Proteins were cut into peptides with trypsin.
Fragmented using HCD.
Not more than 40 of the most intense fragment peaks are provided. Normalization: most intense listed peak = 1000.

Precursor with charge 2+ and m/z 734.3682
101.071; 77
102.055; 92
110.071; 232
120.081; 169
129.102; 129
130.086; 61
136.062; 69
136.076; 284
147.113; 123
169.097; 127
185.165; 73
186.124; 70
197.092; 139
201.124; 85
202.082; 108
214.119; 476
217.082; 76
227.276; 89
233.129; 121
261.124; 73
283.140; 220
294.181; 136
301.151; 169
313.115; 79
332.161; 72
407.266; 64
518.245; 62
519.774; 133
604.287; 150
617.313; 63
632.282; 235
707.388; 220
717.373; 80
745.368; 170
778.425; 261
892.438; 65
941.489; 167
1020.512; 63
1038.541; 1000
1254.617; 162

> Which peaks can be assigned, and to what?
147.113  y1
294.181  y2
407.266  y3
707.388  y6
778.425  y7
941.489  y8
1038.541  y9
519.774  y9²⁺
1254.617  y11
214.119  b2
301.151  b3
129.102  y1-H2O
130.086  y1-NH3
197.092  b2-NH3
283.140  b3-H2O
186.124  a2
202.082  internal-NS
217.082  internal-SE
233.129  internal-PY-CO
261.124  internal-PY
332.161  internal-PYA
632.282  internal-PYAGGW
102.055  imm(E)
120.081  imm(F)
136.076  imm(Y)

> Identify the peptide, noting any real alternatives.
VNSEPYAGGWIFK
Chance of being right: 99%

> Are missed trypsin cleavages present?
There are none.

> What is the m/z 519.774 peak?
The signal at m/z 519.774 corresponds to y9²⁺, namely the last 9 residues (PYAGGWIFK), charge 2+.

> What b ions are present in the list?
b2 and b3.